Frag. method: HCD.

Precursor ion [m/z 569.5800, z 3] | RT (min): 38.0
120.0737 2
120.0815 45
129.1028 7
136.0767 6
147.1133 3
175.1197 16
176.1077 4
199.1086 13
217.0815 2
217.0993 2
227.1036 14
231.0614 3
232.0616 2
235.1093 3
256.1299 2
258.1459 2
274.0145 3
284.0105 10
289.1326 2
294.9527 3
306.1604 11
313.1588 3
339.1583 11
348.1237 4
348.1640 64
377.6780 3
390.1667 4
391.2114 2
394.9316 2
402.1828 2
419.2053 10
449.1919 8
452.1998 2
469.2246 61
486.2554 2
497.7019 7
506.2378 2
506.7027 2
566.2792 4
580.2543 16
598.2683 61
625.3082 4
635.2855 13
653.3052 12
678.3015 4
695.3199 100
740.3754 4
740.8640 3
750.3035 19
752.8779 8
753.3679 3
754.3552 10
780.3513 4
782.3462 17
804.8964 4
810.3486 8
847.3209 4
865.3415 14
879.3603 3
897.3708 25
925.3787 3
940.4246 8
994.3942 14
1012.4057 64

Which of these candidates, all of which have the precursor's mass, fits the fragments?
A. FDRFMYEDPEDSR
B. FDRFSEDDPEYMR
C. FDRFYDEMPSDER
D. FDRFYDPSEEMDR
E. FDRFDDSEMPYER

It is B, FDRFSEDDPEYMR.

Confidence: 99%
Assigned peaks: 695.3199 [y5], 348.1640 [y5++], 1012.4057 [b8], 598.2683 [y4], 469.2246 [y3], 120.0815 [imm. F], 897.3708 [b7], 782.3462 [b6], 580.2543 [y4-H2O], 175.1197 [y1], 994.3942 [b8-H2O], 227.1036 [internal-PE], 199.1086 [internal-PE-CO], 653.3052 [b5], 339.1583 [y5-H2O++], 306.1604 [y2], 419.2053 [b3], 754.3552 [a6], 810.3486 [y6], 449.1919 [b7++], 497.7019 [b8-H2O++], 136.0767 [imm. Y], 625.3082 [a5], 566.2792 [b4], 390.1667 [internal-PEY], 235.1093 [a2], 879.3603 [b7-H2O], 925.3787 [y7], 231.0614 [internal-DD], 506.2378 [internal-DRFS], 506.7027 [b8++], 391.2114 [a3], 217.0815 [internal-SE], 452.1998 [y3-NH3], 289.1326 [y2-NH3], 402.1828 [b3-NH3]